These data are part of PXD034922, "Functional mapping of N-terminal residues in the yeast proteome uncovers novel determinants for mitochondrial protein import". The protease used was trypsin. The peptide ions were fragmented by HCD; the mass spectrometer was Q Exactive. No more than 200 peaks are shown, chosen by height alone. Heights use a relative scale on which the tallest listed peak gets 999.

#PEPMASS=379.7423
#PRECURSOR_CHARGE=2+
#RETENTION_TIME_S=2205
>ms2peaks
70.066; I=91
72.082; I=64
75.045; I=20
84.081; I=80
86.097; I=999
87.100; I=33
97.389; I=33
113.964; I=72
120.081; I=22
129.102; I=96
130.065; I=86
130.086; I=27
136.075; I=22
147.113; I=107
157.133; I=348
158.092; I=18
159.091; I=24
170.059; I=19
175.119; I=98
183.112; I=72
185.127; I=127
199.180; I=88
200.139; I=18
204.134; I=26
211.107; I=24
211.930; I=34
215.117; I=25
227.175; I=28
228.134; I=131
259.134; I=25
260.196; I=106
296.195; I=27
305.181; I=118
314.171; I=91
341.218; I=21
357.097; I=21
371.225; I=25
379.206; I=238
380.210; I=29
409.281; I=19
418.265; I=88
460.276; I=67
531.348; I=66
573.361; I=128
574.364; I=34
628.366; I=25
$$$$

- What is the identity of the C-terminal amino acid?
  K, lysine.

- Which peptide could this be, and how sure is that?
  LNLLTGK - confident, 98%

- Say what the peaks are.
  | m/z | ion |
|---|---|
| 86.097 | imm(L/I) |
| 228.134 | b2 |
| 305.181 | y3 |
| 147.113 | y1 |
| 129.102 | y1-18 |
| 199.180 | int(LL-28) |
| 418.265 | y4 |
| 84.081 | imm(K-17) |
| 531.348 | y5 |
| 87.100 | imm(L/I)+i |
| 227.175 | int(LL) |
| 130.086 | y1-17 |
| 204.134 | y2 |
| 628.366 | y6-17 |
| 371.225 | p-17^2 |
| 211.107 | b2-17 |
| 341.218 | b3 |
| 200.139 | a2 |

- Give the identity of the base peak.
  The identity of the m/z 86.097 peak is imm(L/I): the immonium ion of leucine or isoleucine.

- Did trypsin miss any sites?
  No, none.